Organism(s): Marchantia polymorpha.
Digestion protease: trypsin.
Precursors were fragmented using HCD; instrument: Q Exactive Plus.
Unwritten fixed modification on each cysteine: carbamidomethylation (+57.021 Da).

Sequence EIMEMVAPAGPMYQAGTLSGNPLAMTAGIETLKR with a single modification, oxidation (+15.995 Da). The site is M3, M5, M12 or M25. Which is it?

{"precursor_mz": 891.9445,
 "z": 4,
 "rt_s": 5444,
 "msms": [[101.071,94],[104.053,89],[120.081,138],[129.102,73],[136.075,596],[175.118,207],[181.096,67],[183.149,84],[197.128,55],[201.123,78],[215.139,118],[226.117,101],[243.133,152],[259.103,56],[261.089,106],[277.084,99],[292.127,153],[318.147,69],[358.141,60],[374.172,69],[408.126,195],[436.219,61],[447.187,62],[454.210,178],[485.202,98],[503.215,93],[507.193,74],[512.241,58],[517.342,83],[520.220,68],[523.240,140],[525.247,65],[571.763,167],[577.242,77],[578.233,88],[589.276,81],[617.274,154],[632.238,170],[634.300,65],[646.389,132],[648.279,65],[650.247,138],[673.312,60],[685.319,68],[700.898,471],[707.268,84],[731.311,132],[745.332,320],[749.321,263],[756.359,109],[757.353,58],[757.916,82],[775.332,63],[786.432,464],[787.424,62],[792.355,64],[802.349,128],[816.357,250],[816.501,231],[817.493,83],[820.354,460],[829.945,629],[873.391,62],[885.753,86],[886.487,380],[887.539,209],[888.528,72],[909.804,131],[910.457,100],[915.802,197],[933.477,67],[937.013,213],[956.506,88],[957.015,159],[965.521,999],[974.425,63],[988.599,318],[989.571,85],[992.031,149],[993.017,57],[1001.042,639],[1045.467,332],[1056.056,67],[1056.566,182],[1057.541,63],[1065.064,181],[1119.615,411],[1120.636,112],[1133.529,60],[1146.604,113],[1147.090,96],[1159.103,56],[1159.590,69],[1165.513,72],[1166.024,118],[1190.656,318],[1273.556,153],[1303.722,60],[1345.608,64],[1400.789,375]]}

The peptide is EIMEM[Oxidation]VAPAGPMYQAGTLSGNPLAMTAGIETLKR, with the modification on M5. A fit to b3 at 374.172 and b4 at 503.215 is obtained with M5 and not with M3. The ions b6 at 749.321, b7 at 820.354 and b10 at 1045.467 fit M5 and not M12. It is M5, and not M25, that fits y16++ at 829.945, y19++ at 965.521 and y20++ at 1001.042.

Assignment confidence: confident, 99%
Peak labels:
101.071: immonium Q
104.053: immonium M
136.075: immonium Y
175.118: y1
201.123: LS internal
215.139: a2
226.117: PAG internal
243.133: b2
259.103: SGN internal
261.089: ME internal
277.084: EM[Oxidation] internal
292.127: YQ internal
318.147: M[Oxidation]VA internal
374.172: b3
408.126: MEM[Oxidation] internal
447.187: EM[Oxidation]VA internal
454.210: PAGPM internal
485.202: b4-H2O
503.215: b4
507.193: MEM[Oxidation]V internal
517.342: y4
520.220: PMYQ internal
617.274: PAGPMY internal
632.238: b5-H2O
646.389: y5
648.279: PMYQAG internal
650.247: b5
685.319: b6-CH4SO
700.898: y13++
731.311: b6-H2O
749.321: b6
756.359: b7-CH4SO
757.916: y14++
786.432: y15++
792.355: a7
802.349: b7-H2O
816.501: y7
820.354: b7
829.945: y16++
886.487: y17++
887.539: y8
915.802: y27+++
937.013: y18++
956.506: y19-H2O++
957.015: y19-NH3++
965.521: y19++
992.031: y20-H2O++
1001.042: y20++
1045.467: b10
1056.056: y21-H2O++
1056.566: y21-NH3++
1065.064: y21++
1119.615: y10
1146.604: y22++
1190.656: y11
1273.556: b12
1303.722: y12
1400.789: y13